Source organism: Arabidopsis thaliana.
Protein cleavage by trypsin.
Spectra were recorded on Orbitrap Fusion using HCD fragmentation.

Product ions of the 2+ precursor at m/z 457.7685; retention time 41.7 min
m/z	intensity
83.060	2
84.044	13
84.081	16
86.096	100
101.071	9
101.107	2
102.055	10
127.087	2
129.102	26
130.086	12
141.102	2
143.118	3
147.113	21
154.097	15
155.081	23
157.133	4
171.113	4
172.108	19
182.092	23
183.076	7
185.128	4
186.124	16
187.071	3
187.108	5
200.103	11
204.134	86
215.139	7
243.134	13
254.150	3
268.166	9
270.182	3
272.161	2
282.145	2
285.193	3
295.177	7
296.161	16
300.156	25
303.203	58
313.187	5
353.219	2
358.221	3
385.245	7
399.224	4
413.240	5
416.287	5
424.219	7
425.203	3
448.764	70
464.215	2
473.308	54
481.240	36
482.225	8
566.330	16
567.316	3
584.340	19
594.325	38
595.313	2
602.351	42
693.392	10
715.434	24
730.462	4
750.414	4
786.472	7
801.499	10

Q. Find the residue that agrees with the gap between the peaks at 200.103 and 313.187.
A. Delta = 113.084; match: leucine or isoleucine (L/I) (residue mass 113.084).

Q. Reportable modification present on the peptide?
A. None to report.

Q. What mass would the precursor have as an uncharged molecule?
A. 913.522 Da, which is the difference m/z − 1.00728 multiplied by 2.

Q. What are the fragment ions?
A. 86.096 -> imm L/I, 204.134 -> y2, 448.764 -> precursor-H2O^2+, 303.203 -> y3, 473.308 -> y5, 602.351 -> y6, 594.325 -> b6-H2O, 481.240 -> b5-H2O, 129.102 -> y1-H2O, 300.156 -> internal LEG, 715.434 -> y7, 182.092 -> b2-H2O, 147.113 -> y1, 584.340 -> y6-H2O, 172.108 -> a2, 296.161 -> b3-NH3, 84.081 -> imm K-NH3, 186.124 -> y2-H2O, 243.134 -> internal LE, 84.044 -> imm E-H2O, 130.086 -> y1-NH3, 200.103 -> b2, 102.055 -> imm E, 693.392 -> b7-H2O, 101.071 -> a1, 482.225 -> b5-NH3, 215.139 -> internal LE-CO, 295.177 -> b3-H2O, 183.076 -> b2-NH3, 424.219 -> b4-H2O, 786.472 -> y8, 187.108 -> y2-NH3, 416.287 -> y4, 313.187 -> b3, 413.240 -> internal LEGI, 399.224 -> internal EGIV, 157.133 -> internal AL-CO, 185.128 -> internal AL, 171.113 -> internal GI, 750.414 -> b8-H2O, 187.071 -> internal EG, 143.118 -> internal GI-CO, 425.203 -> b4-NH3, 270.182 -> internal GIV, 358.221 -> y7^2+, 285.193 -> a3, 101.107 -> imm K, 595.313 -> b6-NH3, 282.145 -> internal LEG-H2O

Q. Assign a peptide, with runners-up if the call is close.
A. QALEGIVGK
Match probability: 99%
Runners-up: none close

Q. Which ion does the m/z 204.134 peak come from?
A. m/z 204.134 is due to y2, that is, the last 2 residues (GK), charge 1+.

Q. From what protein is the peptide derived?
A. 5-methyltetrahydropteroyltriglutamate--homocysteine methyltransferase 1 (MS1, O50008), residues 311 to 319; number of other genes with the same peptide: 1.